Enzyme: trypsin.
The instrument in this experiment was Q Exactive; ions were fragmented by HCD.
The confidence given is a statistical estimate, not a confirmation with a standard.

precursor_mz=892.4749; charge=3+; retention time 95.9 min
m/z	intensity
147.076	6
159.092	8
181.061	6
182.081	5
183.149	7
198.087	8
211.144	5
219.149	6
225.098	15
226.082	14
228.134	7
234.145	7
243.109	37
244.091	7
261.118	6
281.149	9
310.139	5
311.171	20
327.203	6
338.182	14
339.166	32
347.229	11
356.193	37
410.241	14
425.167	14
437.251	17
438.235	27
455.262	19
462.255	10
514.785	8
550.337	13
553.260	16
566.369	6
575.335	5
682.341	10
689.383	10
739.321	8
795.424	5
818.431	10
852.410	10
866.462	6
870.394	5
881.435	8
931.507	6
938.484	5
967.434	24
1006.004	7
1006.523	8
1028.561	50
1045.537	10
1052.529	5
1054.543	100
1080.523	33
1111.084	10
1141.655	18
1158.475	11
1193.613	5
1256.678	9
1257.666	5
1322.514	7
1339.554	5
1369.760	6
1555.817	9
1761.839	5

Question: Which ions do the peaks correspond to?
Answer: 234.145 y2, 347.229 y3, 462.255 y4, 575.335 y5, 689.383 y6, 818.431 y7, 931.507 y8, 1028.561 y9, 514.785 y9++, 1141.655 y10, 1256.678 y11, 1369.760 y12, 1555.817 y14, 1054.543 y19++, 1111.084 y20++, 243.109 b2, 356.193 b3, 455.262 b4, 1045.537 y19-H2O++, 225.098 b2-H2O, 226.082 b2-NH3, 338.182 b3-H2O, 339.166 b3-NH3, 437.251 b4-H2O, 438.235 b4-NH3, 550.337 b5-H2O, 183.149 internal LP-CO, 211.144 internal LP, 228.134 internal NI, 244.091 internal EN, 310.139 internal PPD, 327.203 internal NIV, 425.167 internal PPDD, 553.260 internal PPDDK, 682.341 internal PLENLD

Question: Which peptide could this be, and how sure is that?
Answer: QNIVLPPDDKGELDLPLENLDLSK [secure, 99%]

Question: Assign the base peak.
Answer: mz=1054.543; ion=y19++; description=the last 19 residues (PPDDKGELDLPLENLDLSK), charge 2+

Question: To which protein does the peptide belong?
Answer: ubiquitinyl hydrolase 1 (Otud4, A0ABK0LA32), residues 872 to 895.

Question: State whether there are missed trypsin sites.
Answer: 1, after K10.

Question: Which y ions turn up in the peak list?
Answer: y2, y3, y4, y5, y6, y7, y8, y9, y10, y11, y12, y14, y19 and y20.